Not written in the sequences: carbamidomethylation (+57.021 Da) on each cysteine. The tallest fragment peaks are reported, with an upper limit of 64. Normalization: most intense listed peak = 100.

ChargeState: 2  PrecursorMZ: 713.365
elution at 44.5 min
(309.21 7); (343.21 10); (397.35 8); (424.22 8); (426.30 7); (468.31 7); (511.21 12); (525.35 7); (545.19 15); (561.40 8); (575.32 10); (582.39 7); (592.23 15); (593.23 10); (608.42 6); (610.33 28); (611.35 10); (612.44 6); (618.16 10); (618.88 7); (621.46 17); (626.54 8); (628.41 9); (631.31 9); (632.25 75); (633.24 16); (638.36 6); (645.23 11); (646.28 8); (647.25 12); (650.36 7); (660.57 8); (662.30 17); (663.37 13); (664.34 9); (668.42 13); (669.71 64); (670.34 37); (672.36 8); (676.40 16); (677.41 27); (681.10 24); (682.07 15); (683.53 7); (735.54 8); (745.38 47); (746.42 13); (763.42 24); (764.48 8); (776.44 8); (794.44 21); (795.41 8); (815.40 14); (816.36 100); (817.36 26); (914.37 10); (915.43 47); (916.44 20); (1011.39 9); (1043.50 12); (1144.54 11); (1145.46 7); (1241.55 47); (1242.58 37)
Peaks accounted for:
- 343.21: y3 +SAR[Label:13C(6)15N(4)]
- 545.19: y5 +SD
- 632.25: y6 +S
- 745.38: y7 +I
- 816.36: y8 +A
- 915.43: y9 +V
- 1043.50: y10 +Q
- 1144.54: y11 +T
- 1241.55: y12 +P
- 621.46: y12^2
- 669.71: y13^2 +P
- 511.21: b5
- 610.33: b6 +V
- 794.44: b8 +AI
- 592.23: b6-H2O
- 776.44: b8-H2O
- 582.39: a6
- 611.35: b6 isotope
- 633.24: y6 isotope
- 746.42: y7 isotope
- 795.41: b8 isotope
- 817.36: y8 isotope
- 916.44: y9 isotope
- 1145.46: y11 isotope
- 1242.58: y12 isotope
Call: SPPTQVAISSDSAR[Label:13C(6)15N(4)]
Match probability: 99%
Formula: C52[13C]6H98N14[15N]4O23
Theoretical neutral mass: 1424.7135 Da
Cleavages seen: 10 of 13
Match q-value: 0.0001

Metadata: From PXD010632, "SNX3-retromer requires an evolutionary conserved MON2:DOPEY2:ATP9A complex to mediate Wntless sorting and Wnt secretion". The material is from Homo sapiens. Proteins were cut into peptides with trypsin. Data were collected with CID fragmentation on LTQ Orbitrap Velos. Fragment tolerance: 0.5 m/z.